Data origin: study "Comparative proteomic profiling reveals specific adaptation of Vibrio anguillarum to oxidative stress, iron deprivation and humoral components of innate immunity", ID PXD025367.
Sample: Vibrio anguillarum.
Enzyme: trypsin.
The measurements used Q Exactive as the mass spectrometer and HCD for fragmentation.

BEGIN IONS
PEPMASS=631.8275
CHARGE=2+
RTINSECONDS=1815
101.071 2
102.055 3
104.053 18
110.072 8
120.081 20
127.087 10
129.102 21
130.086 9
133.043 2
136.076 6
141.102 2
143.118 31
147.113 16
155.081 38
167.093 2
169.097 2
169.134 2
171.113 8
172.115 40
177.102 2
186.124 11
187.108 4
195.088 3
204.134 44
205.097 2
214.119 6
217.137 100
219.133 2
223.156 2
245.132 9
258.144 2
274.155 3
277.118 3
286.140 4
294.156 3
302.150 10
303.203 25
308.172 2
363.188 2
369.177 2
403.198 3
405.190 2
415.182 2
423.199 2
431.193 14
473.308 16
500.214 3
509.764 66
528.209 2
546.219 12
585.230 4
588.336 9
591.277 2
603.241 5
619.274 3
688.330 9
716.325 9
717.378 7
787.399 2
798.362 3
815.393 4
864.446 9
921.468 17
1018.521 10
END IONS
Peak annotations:
| m/z | ion |
|---|---|
| 147.113 | y1 |
| 204.134 | y2 |
| 303.203 | y3 |
| 473.308 | y5 |
| 588.336 | y6 |
| 717.378 | y7 |
| 864.446 | y8 |
| 921.468 | y9 |
| 1018.521 | y10 |
| 509.764 | y10++ |
| 245.132 | b2 |
| 129.102 | y1-H2O |
| 130.086 | y1-NH3 |
| 186.124 | y2-H2O |
| 187.108 | y2-NH3 |
| 217.137 | a2 |
| 127.087 | internal PG-CO |
| 143.118 | internal GI-CO |
| 155.081 | internal PG |
| 171.113 | internal GI |
| 177.102 | internal GF-CO |
| 205.097 | internal GF |
| 277.118 | internal FE |
| 286.140 | internal DGI |
| 302.150 | internal PGF |
| 415.182 | internal EDGI |
| 431.193 | internal PGFE |
| 546.219 | internal PGFED |
| 603.241 | internal PGFEDG |
| 102.055 | imm(E) |
| 104.053 | imm(M) |
| 120.081 | imm(F) |
Candidates, best first:
#1 MIPGFEDGIVGK: secure, 99%
Mods: none | Formula: C57H91N13O17S | Calculated monoisotopic mass: 1261.6377 Da | Error: +2.2 ppm | Share of listed intensity explained: 80% | Bonds covered: 9 of 11 | From protein: Trigger factor (tig, A0A191W2Z4) | Taxon: Vibrio anguillarum